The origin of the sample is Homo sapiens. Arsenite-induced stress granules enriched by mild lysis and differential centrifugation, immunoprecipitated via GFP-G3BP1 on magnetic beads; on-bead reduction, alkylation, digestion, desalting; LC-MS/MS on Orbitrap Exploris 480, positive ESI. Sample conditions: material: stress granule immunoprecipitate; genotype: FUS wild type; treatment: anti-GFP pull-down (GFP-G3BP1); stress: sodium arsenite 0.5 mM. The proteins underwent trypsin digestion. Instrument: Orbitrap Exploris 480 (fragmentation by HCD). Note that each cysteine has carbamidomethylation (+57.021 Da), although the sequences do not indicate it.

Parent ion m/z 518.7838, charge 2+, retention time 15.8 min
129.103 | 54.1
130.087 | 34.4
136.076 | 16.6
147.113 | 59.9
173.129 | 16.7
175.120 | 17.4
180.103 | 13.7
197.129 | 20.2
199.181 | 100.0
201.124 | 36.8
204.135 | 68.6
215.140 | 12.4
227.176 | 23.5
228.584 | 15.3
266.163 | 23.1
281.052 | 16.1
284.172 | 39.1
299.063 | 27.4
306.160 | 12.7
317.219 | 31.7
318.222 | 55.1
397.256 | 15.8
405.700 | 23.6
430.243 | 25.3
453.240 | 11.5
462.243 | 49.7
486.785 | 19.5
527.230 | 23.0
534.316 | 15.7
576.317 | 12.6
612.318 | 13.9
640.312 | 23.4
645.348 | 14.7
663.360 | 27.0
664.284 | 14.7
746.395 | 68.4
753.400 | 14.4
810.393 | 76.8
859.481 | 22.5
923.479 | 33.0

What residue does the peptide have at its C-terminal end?
K, that is, lysine.

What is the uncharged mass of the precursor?
That works out to 1035.553 Da: (m/z − 1.00728) × 2.

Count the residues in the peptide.
Its length is 8 residues.

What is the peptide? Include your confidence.
ILM(+15.99)EHIHK
Conf.: firm

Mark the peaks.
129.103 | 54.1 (y1-H2O)
130.087 | 34.4 (y1-NH3)
136.076 | 16.6 (?)
147.113 | 59.9 (y1)
173.129 | 16.7 (?)
175.120 | 17.4 (?)
180.103 | 13.7 (?)
197.129 | 20.2 (?)
199.181 | 100.0 (a2)
201.124 | 36.8 (?)
204.135 | 68.6 (?)
215.140 | 12.4 (?)
227.176 | 23.5 (b2)
228.584 | 15.3 (?)
266.163 | 23.1 (y2-H2O)
281.052 | 16.1 (?)
284.172 | 39.1 (y2)
299.063 | 27.4 (?)
306.160 | 12.7 (?)
317.219 | 31.7 (?)
318.222 | 55.1 (?)
397.256 | 15.8 (y3)
405.700 | 23.6 (y6²⁺)
430.243 | 25.3 (y7-CH4SO²⁺)
453.240 | 11.5 (y7-H2O²⁺)
462.243 | 49.7 (y7²⁺)
486.785 | 19.5 (precursor-CH4SO²⁺)
527.230 | 23.0 (LM(+15.99)EH internal)
534.316 | 15.7 (y4)
576.317 | 12.6 (b5-CH4SO)
612.318 | 13.9 (a5)
640.312 | 23.4 (b5)
645.348 | 14.7 (y5-H2O)
663.360 | 27.0 (y5)
664.284 | 14.7 (?)
746.395 | 68.4 (y6-CH4SO)
753.400 | 14.4 (b6)
810.393 | 76.8 (y6)
859.481 | 22.5 (y7-CH4SO)
923.479 | 33.0 (y7)

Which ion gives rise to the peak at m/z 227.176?
At m/z 227.176: b2, corresponding to the first 2 residues (IL), charge 1+.

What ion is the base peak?
m/z 199.181 is assigned as a2, that is, the first 2 residues (IL), charge 1+, minus CO.